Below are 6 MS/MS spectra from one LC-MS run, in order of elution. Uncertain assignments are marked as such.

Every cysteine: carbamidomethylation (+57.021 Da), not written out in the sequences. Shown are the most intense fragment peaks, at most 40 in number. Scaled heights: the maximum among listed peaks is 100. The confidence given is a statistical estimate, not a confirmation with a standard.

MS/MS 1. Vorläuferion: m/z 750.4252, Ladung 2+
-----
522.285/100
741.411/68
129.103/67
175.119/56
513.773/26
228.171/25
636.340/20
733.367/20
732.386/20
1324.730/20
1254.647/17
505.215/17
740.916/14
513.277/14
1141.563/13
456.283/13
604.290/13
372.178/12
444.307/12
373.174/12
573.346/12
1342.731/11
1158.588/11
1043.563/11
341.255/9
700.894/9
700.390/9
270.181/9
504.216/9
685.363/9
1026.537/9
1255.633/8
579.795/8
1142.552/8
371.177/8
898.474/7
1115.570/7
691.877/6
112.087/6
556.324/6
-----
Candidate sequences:
1. VKIDQNVEELRR selected as M+1: 99%
Chemical formula: C63H111N21O21
Measured neutral mass: 1498.836 Da (M+1 peak)
Order taken from the database: Q5-E8, L10-R11
Peaks accounted for:
-----
522.285/100 = y(8) 2+
741.411/68 = p-NH3 2+
129.103/67 = n/a
175.119/56 = y(1)
513.773/26 = y(8)-NH3 2+
228.171/25 = b(2)
636.340/20 = y(10) 2+
733.367/20 = n/a
732.386/20 = n/a
1324.730/20 = b(11)
1254.647/17 = y(10)-NH3
505.215/17 = n/a
740.916/14 = p-H2O 2+
513.277/14 = y(8)-H2O 2+
1141.563/13 = y(9)-NH3
456.283/13 = b(4)
604.290/13 = n/a
372.178/12 = internal EEL
444.307/12 = y(3)
373.174/12 = n/a
573.346/12 = y(4)
1342.731/11 = n/a
1158.588/11 = y(9)
1043.563/11 = y(8)
341.255/9 = b(3)
700.894/9 = y(11) 2+ isotope
700.390/9 = y(11) 2+
270.181/9 = n/a
504.216/9 = n/a
685.363/9 = y(5)-NH3
1026.537/9 = y(8)-NH3
1255.633/8 = n/a
579.795/8 = y(9) 2+
1142.552/8 = n/a
371.177/8 = n/a
898.474/7 = y(7)-NH3
1115.570/7 = n/a
691.877/6 = y(11)-NH3 2+
112.087/6 = imm. R-NH3
556.324/6 = y(4)-NH3
-----

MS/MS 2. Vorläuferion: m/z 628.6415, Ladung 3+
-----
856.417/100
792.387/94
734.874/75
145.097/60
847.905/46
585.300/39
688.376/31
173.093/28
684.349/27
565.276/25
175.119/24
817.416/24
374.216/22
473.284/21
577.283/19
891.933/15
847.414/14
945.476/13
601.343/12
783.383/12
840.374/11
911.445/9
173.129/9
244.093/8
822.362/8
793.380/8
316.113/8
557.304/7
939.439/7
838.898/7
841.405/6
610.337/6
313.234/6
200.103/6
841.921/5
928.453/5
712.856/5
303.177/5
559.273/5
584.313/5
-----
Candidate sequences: no reliable match
Measured neutral mass: 1882.903 Da

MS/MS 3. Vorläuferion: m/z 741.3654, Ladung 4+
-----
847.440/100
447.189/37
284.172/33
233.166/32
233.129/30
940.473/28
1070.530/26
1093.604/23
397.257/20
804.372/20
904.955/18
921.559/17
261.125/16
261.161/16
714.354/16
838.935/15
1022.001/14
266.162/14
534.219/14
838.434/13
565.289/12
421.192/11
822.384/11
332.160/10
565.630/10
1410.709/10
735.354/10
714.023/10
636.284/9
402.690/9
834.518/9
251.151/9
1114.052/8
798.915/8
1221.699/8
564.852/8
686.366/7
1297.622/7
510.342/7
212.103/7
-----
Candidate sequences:
1. FLCTGGVSPYADPNTCKGDSGGPLIIHK selected as M+1: 99%
Chemical formula: C129H201N35O41S2
Measured neutral mass: 2961.432 Da (M+1 peak)
Order taken from the database: F1-L2, T4-G6, N14-C16, G18-D19, G21-L24, H27-K28
Peaks accounted for:
-----
847.440/100 = y(16) 2+
447.189/37 = internal PYAD
284.172/33 = y(2)
233.166/32 = a(2)
233.129/30 = internal PY-CO
940.473/28 = y(18) 2+
1070.530/26 = y(20) 2+
1093.604/23 = y(11)
397.257/20 = y(3)
804.372/20 = b(8)-H2O
904.955/18 = y(17) 2+
921.559/17 = y(9)
261.125/16 = internal PY
261.161/16 = b(2)
714.354/16 = y(20) 3+ isotope
838.935/15 = y(16)-NH3 2+
1022.001/14 = y(19) 2+
266.162/14 = y(2)-H2O
534.219/14 = n/a
838.434/13 = y(16)-H2O 2+
565.289/12 = n/a
421.192/11 = b(3)
822.384/11 = b(8)
332.160/10 = internal PYA
565.630/10 = n/a
1410.709/10 = n/a
735.354/10 = b(7)
714.023/10 = y(20) 3+
636.284/9 = b(6)
402.690/9 = n/a
834.518/9 = y(8)
251.151/9 = internal IH
1114.052/8 = y(21) 2+
798.915/8 = y(15) 2+
1221.699/8 = y(12)
564.852/8 = n/a
686.366/7 = n/a
1297.622/7 = n/a
510.342/7 = y(4)
212.103/7 = internal PN
-----

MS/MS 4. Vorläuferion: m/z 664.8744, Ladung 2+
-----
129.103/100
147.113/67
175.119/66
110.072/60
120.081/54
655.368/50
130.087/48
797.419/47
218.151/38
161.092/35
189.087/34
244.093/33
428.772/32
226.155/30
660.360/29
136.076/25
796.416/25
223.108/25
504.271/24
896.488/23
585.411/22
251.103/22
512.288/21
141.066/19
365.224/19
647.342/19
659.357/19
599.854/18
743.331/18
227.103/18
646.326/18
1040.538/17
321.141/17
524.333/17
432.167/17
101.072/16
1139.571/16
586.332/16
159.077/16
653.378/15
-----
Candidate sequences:
1. ENLDRDIALLR selected as M+1: 99%
Chemical formula: C56H98N18O19
Measured neutral mass: 1327.734 Da (M+1 peak)
Order taken from the database: L3-D4, R5-D6, I7-L9
Peaks accounted for:
-----
129.103/100 = n/a
147.113/67 = n/a
175.119/66 = y(1)
110.072/60 = n/a
120.081/54 = n/a
655.368/50 = p-H2O 2+
130.087/48 = n/a
797.419/47 = n/a
218.151/38 = n/a
161.092/35 = n/a
189.087/34 = n/a
244.093/33 = b(2)
428.772/32 = y(7) 2+
226.155/30 = n/a
660.360/29 = n/a
136.076/25 = n/a
796.416/25 = n/a
223.108/25 = n/a
504.271/24 = n/a
896.488/23 = n/a
585.411/22 = y(5)
251.103/22 = n/a
512.288/21 = n/a
141.066/19 = n/a
365.224/19 = n/a
647.342/19 = n/a
659.357/19 = n/a
599.854/18 = y(10) 2+
743.331/18 = b(6)
227.103/18 = n/a
646.326/18 = n/a
1040.538/17 = b(9)
321.141/17 = n/a
524.333/17 = n/a
432.167/17 = n/a
101.072/16 = n/a
1139.571/16 = n/a
586.332/16 = n/a
159.077/16 = n/a
653.378/15 = n/a
-----

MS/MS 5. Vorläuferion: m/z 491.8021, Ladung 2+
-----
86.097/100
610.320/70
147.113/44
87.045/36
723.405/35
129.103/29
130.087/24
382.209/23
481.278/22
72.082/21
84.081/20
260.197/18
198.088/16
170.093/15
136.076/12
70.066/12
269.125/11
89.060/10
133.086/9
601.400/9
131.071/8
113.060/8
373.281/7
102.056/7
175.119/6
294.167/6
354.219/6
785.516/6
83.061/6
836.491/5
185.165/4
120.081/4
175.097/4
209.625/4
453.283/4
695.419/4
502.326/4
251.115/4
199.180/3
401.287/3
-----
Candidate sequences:
1. QS(-18.01)ALVELLK: 90%
Chemical formula: C45H79N11O13
Precursor error: +3.8 ppm
Measured neutral mass: 981.590 Da
Order taken from the database: Q1-S2
Peaks accounted for:
-----
86.097/100 = imm. L/I
610.320/70 = b(6)
147.113/44 = y(1)
87.045/36 = n/a
723.405/35 = b(7)
129.103/29 = y(1)-H2O
130.087/24 = y(1)-NH3
382.209/23 = b(4)
481.278/22 = b(5)
72.082/21 = imm. V
84.081/20 = imm. K-NH3
260.197/18 = y(2)
198.088/16 = b(2)
170.093/15 = a(2)
136.076/12 = n/a
70.066/12 = n/a
269.125/11 = b(3)
89.060/10 = n/a
133.086/9 = n/a
601.400/9 = y(5)
131.071/8 = n/a
113.060/8 = n/a
373.281/7 = y(3)
102.056/7 = imm. E
175.119/6 = n/a
294.167/6 = n/a
354.219/6 = n/a
785.516/6 = y(7)
83.061/6 = n/a
836.491/5 = b(8)
185.165/4 = n/a
120.081/4 = n/a
175.097/4 = n/a
209.625/4 = n/a
453.283/4 = a(5)
695.419/4 = n/a
502.326/4 = y(4)
251.115/4 = b(3)-H2O
199.180/3 = n/a
401.287/3 = n/a
-----

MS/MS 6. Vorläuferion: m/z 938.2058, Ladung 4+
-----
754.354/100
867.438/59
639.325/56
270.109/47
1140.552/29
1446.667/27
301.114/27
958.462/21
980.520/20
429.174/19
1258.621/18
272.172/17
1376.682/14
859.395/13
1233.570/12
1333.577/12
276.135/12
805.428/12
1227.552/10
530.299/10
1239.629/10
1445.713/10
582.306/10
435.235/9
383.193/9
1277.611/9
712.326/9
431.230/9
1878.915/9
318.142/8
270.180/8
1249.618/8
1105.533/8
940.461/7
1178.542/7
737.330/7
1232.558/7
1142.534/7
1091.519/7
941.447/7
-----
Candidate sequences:
1. NDAQPSVFVFQPSPDQLHTGSASVVCLLN(+0.98)GFYPR selected as M+1: 90%
Chemical formula: C168H250N44O52S
Measured neutral mass: 3748.794 Da (M+1 peak)
Order taken from the database: N1-A3, P5-V7, P12-L17, H18-V24, P33-R34
Peaks accounted for:
-----
754.354/100 = y(6)
867.438/59 = y(7)
639.325/56 = y(5)
270.109/47 = n/a
1140.552/29 = y(9)
1446.667/27 = n/a
301.114/27 = b(3)
958.462/21 = b(9)
980.520/20 = y(8)
429.174/19 = b(4)
1258.621/18 = y(23) 2+
272.172/17 = y(2)
1376.682/14 = n/a
859.395/13 = b(8)
1233.570/12 = n/a
1333.577/12 = n/a
276.135/12 = internal FQ
805.428/12 = n/a
1227.552/10 = n/a
530.299/10 = internal PSVFV
1239.629/10 = y(10)
1445.713/10 = y(26) 2+
582.306/10 = y(4)
435.235/9 = y(3)
383.193/9 = n/a
1277.611/9 = n/a
712.326/9 = b(7)
431.230/9 = internal PSVF
1878.915/9 = y(17)
318.142/8 = n/a
270.180/8 = n/a
1249.618/8 = y(23)-H2O 2+
1105.533/8 = b(10)
940.461/7 = b(9)-H2O
1178.542/7 = n/a
737.330/7 = y(6)-NH3
1232.558/7 = n/a
1142.534/7 = n/a
1091.519/7 = n/a
941.447/7 = n/a
-----

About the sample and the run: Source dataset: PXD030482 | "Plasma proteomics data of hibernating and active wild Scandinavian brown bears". Sample species: Ursus arctos arctos. Sample details: material: blood plasma (EDTA); extract: 50K MWCO filter permeate. Proteins were digested with trypsin. Peptides were fragmented with HCD and the spectra were recorded on Q Exactive HF.